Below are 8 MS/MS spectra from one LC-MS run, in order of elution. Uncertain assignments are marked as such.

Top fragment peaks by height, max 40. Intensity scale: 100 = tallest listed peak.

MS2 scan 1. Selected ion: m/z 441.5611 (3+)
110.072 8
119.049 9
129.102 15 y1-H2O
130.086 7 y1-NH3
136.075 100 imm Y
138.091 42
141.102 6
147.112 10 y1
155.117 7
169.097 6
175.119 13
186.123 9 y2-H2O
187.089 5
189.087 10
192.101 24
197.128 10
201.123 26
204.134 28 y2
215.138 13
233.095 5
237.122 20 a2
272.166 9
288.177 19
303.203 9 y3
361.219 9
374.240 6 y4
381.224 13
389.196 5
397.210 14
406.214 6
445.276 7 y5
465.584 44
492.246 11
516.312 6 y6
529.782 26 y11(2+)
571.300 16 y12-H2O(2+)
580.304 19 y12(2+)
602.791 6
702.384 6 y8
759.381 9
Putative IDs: {"YTGNK[Carbamidomethyl]DAAAAVGK": 0.65, "YTGNKD[Carbamidomethyl]AAAAVGK": 0.05, "another sequence or form": 0.30}
The peaks do not settle the modification site.

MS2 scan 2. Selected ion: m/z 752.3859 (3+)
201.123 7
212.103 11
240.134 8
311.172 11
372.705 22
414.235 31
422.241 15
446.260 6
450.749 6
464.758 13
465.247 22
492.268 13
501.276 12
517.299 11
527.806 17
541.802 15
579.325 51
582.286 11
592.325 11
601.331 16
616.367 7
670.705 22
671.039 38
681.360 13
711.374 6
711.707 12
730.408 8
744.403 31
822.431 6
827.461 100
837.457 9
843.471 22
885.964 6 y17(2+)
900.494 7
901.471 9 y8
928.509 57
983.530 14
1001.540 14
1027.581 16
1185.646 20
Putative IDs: {"AGDQIQSGVDAAIKP[Oxidation]GNTLPMR": 0.25, "AGDQIQSGVDAAIKPGNTLPM[Oxidation]R": 0.10, "another sequence or form": 0.65}
The peaks do not settle the modification site.

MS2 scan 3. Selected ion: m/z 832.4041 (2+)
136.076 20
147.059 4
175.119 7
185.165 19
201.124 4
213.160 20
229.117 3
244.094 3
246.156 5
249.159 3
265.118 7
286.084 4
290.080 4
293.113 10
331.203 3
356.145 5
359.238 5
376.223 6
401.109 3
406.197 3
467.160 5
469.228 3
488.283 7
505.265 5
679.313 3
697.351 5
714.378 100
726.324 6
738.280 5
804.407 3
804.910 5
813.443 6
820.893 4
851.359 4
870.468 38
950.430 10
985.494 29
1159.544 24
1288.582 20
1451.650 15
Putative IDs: unassigned

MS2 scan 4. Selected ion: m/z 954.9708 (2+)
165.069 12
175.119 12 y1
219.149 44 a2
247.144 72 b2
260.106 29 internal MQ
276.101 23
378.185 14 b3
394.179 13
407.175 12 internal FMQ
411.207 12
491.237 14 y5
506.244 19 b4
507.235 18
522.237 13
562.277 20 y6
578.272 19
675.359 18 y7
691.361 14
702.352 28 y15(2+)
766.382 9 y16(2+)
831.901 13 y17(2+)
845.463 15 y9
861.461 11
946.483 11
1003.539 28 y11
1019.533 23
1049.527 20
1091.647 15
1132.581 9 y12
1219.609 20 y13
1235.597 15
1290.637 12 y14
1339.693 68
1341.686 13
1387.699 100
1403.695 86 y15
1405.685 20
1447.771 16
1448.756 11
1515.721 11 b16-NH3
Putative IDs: {"VFMQP[Oxidation]ASEGTGIIAGGAMR": 0.85, "another sequence or form": 0.15}
Modified residues: oxidation on P5 | Calculated mass: 1907.9234 Da | Explained intensity: 52%

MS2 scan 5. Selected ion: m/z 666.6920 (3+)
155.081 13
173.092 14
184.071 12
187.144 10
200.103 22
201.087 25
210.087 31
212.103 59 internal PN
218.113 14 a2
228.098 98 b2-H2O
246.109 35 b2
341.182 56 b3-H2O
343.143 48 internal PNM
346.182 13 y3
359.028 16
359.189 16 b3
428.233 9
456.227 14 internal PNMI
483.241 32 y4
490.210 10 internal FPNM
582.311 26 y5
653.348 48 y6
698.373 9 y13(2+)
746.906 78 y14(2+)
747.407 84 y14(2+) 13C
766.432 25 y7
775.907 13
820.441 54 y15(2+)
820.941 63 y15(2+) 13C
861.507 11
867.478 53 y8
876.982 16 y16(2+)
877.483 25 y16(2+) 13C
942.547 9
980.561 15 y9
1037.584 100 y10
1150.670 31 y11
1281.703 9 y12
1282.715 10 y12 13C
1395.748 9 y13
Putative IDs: {"[Carbamidomethyl]-STIFPNMIGLTIAVHNGR": 0.70, "another sequence or form": 0.30}

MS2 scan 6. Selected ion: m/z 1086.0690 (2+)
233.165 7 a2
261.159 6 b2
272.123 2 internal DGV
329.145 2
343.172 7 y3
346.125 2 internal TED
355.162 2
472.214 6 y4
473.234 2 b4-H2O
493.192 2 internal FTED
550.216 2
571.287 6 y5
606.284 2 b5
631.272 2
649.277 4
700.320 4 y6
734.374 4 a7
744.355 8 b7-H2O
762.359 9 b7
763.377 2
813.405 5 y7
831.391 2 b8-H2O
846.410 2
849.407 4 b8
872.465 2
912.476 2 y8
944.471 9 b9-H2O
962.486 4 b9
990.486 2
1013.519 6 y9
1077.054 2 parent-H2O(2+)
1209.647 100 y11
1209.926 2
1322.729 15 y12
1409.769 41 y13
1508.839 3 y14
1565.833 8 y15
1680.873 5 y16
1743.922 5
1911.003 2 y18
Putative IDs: {"IFTEDGVSIPVTVIEVEAN[Ammonia-loss]R": 0.70, "another sequence or form": 0.30}

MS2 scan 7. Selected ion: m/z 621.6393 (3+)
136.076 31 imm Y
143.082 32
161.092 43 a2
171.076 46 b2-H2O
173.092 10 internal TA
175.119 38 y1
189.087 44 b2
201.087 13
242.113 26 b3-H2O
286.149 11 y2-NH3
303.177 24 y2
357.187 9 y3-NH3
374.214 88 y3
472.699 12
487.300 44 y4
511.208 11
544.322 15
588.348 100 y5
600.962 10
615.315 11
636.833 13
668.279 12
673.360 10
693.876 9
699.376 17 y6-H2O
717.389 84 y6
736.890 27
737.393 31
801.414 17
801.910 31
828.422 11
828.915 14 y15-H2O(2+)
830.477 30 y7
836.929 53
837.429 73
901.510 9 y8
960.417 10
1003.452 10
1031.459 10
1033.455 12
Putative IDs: {"STAESIVYSALETLAQR and an aluminium ion in place of three protons (+23.958 Da), position not fixed by the fragments": 0.90}

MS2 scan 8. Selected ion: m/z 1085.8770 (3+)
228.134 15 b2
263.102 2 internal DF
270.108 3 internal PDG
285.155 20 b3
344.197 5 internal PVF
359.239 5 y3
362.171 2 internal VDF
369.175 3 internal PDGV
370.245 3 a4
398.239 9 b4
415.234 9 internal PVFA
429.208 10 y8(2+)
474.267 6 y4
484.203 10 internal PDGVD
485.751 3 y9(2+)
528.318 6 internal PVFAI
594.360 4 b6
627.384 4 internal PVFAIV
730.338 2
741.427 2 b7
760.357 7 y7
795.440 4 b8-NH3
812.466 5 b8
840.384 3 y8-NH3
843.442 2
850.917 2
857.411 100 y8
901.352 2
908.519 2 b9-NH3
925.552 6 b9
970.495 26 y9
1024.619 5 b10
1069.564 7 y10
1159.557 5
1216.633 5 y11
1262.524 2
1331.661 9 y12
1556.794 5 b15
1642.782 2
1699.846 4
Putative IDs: {"NLGIPVFAIVDTNSDPDGVDFVIPGNDDAIR": 0.99}
Modified residues: none | Calculated mass: 3254.6095 Da | Explained intensity: 93%

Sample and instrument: Conditions of this sample: method: data-dependent acquisition. Peptides were generated by digestion with trypsin. The method of fragmentation was HCD.